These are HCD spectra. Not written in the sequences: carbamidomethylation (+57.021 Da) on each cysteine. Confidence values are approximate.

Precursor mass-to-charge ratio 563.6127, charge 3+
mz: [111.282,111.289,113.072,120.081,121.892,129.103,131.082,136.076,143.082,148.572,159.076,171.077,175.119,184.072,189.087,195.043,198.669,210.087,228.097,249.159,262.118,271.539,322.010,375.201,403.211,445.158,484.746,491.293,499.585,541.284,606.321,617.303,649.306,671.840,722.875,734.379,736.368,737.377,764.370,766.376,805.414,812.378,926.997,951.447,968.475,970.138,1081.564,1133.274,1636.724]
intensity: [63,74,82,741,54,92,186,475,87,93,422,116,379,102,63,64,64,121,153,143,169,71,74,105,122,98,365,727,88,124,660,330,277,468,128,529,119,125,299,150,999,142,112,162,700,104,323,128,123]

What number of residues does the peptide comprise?
Residue count: 16.

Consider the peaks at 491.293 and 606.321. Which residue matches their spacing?
Gap 115.028: asparagine (N) with deamidation, residue mass 115.027.

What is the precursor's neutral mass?
Take the m/z, subtract 1.00728, multiply what remains by 3, and you get 1687.816 Da.

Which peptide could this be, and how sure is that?
ASSTGGFLYAQN[+0.9840]STKR (very strong)

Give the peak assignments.
175.119	y1
491.293	y4
606.321	y5
734.379	y6
805.414	y7
403.211	y7^2
968.475	y8
484.746	y8^2
1081.564	y9
541.284	y9^2
671.840	y12^2
159.076	b2
951.447	y8-NH3
228.097	b3-H2O
131.082	a2
171.077	int. ST-H2O
189.087	int. ST
262.118	int. GGF
375.201	int. GGFL
120.081	F immonium
136.076	Y immonium

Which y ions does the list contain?
y1, y4, y5, y6, y7, y8, y9 and y12.

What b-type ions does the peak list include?
b2.

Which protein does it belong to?
Kv channel-interacting protein 4 (KCNIP4, Q6PIL6), residues 16 to 31.